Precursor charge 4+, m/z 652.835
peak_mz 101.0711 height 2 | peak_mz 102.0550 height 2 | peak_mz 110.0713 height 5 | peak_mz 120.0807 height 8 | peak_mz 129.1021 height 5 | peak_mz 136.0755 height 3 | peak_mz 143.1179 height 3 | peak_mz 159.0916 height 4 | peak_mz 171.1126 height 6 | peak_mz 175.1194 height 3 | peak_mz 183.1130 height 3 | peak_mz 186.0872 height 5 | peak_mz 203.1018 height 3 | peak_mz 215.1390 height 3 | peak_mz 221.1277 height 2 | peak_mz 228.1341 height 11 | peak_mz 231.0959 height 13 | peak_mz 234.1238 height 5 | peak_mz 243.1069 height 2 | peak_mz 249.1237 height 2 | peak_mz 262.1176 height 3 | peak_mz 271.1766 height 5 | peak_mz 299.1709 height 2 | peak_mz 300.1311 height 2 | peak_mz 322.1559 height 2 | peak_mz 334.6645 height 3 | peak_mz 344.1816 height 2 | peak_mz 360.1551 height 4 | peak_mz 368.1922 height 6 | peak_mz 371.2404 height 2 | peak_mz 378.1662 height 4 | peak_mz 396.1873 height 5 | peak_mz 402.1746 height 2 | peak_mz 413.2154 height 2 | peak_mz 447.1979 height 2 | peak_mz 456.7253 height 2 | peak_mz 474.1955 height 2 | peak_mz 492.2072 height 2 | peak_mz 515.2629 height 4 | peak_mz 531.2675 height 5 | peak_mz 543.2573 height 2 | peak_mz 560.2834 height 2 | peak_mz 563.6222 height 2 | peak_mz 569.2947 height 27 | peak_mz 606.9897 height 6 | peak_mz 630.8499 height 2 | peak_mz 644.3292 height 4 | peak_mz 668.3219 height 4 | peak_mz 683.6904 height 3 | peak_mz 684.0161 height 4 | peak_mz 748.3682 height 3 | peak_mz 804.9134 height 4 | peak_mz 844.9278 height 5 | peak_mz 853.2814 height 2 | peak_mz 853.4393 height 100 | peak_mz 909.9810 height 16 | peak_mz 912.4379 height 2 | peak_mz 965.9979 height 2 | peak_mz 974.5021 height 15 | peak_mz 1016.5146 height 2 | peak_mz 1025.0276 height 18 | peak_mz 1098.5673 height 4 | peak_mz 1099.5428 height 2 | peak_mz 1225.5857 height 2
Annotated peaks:
ion	m/z
y1	175.12
y4	531.27
y5	668.32
y5^2+	334.66
y7	912.44
y7^2+	456.73
y10	1225.59
y12^2+	748.37
y13^2+	804.91
y14^2+	853.44
y14^3+	569.29
y15^2+	909.98
y15^3+	606.99
y16^2+	974.50
y17^2+	1025.03
y17^3+	683.69
y18^2+	1098.57
b2	171.11
b3	228.13
b4	299.17
b5	413.22
b6	560.28
y14-NH3^2+	844.93
y16-NH3^2+	966.00
y17-NH3^2+	1016.51
b5-NH3	396.19
b6-NH3	543.26
a2	143.12
a4	271.18
internal AN	186.09
internal TE-CO	203.10
internal FT-CO	221.13
internal TE	231.10
internal NF-CO	234.12
internal NQ	243.11
internal FT	249.12
internal NF	262.12
internal GGAN	300.13
internal TEI	344.18
internal FTE-H2O	360.16
internal FTE	378.17
internal NFTE	492.21
Q immonium	101.07
E immonium	102.06
H immonium	110.07
F immonium	120.08
Sequence: LGGANFTEIPINRPICPFHNNQR
P(correct): 99%
Bonds covered: 15 of 22; Protein: Catalase (Amuc_2070, B2UPA8); Protein positions: 421-443; Protein's organism: Akkermansia muciniphila; Precursor neutral mass: 2607.311 Da; Stretches of unproven order: L1-G2, N12-R13, P14-C16, P17-F18, N20-Q22

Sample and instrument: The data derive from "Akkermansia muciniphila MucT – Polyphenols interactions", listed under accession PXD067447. Derived from Akkermansia muciniphila ATCC BAA-835. Recorded for this sample: strain: MucT (ATCC BAA-835); material: cells; medium: basal medium; treatment: vehicle control; time: 21 h. Cleavage enzyme: trypsin. The instrument was Orbitrap Exploris 480, and the fragmentation method was HCD.